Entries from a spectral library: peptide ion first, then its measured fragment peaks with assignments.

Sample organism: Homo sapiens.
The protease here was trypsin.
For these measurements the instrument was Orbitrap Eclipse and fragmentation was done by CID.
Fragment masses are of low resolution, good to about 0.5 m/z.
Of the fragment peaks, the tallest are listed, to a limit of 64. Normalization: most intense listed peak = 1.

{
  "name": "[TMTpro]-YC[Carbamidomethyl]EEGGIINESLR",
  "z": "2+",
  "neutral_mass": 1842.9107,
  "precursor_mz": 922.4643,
  "peak_mz": [1690.70,1689.74,1688.80,1687.80,1686.78,1685.76,1684.73,1683.79,1682.80,1614.73,1469.64,1377.63,1376.65,1226.57,1216.60,1113.51,1087.54,1000.43,959.55,958.51,913.51,907.79,905.57,904.48,901.21,895.53,894.48,892.45,890.61,889.44,887.40,886.40,878.38,877.15,869.92,868.76,860.33,858.41,850.41,831.34,824.35,807.43,802.45,767.31,757.33,731.46,729.47,710.38,706.43,693.27,690.28,653.33,635.32,628.25,625.33,618.38,562.28,493.28,475.32,468.25,451.27,420.27,406.26,362.21],
  "relInt": [0.17,0.52,0.60,0.28,0.23,0.20,0.23,0.31,0.13,0.11,0.15,0.09,0.37,0.22,0.11,0.20,0.23,0.13,0.11,0.38,0.12,0.12,0.23,0.97,0.30,0.09,0.11,0.09,0.39,0.12,0.20,0.53,0.46,0.12,0.13,0.13,0.10,0.13,0.85,0.12,0.24,0.15,0.10,0.10,0.39,0.17,0.17,1.00,0.18,0.22,0.09,1.00,0.20,0.10,0.39,0.12,0.12,0.42,0.12,0.14,0.09,0.52,0.66,0.10],
  "ann": ["","","","","","","","","","","b10","y12 13C","y12","b8","y11","b7","y10","b6","y9 13C","y9","prec-H2O²⁺","","","","","","","","","","b4 13C","b4","","","","","","a4","","","","","","","b3","y6","a3","","","","","","","b2","","y5","","","","b1","y8²⁺","","",""]
}
Assignment confidence: high, 99%

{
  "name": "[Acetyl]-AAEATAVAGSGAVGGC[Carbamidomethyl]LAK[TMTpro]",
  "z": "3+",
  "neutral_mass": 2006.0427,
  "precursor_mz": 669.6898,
  "peak_mz": [1233.52,1135.56,1098.55,872.43,871.40,812.39,795.44,794.37,784.34,780.39,779.59,776.48,771.53,770.55,762.43,744.03,735.08,728.44,727.36,726.57,725.77,722.92,715.17,714.06,698.48,661.14,658.15,656.28,653.13,652.11,642.05,641.12,638.54,636.24,635.22,632.36,628.92,626.42,624.38,621.00,620.12,617.39,612.56,606.99,604.88,599.32,595.47,579.15,577.15,570.11,569.05,564.36,560.72,546.42,545.32,540.21,539.24,523.39,522.35,505.41,504.53,452.33,451.34,388.74],
  "relInt": [0.11,0.11,0.11,0.13,0.12,0.14,0.14,0.18,0.11,0.14,0.84,0.27,0.12,0.13,0.12,0.32,0.11,0.34,0.34,0.26,0.11,0.16,0.14,0.14,0.14,0.20,0.11,0.24,0.25,0.51,0.42,0.89,0.12,0.14,0.35,0.16,0.22,0.11,0.31,0.13,0.18,0.40,0.23,0.22,0.11,0.19,0.11,0.25,0.12,0.13,0.36,0.21,0.32,0.12,0.15,0.14,0.16,0.17,0.50,0.11,0.13,0.25,1.00,0.31],
  "ann": ["","","b13","","b10","","y4","","b9","","","","","","","","","","b8","","","","","","","","","b7","","","","y11²⁺","","","","","","","","","","y3-H2O","y10²⁺","b15²⁺","","","","","","","y9²⁺","","","","","","b6-H2O","y2 13C","y2","","","y1 13C","y1",""]
}
Assignment confidence: high, 99%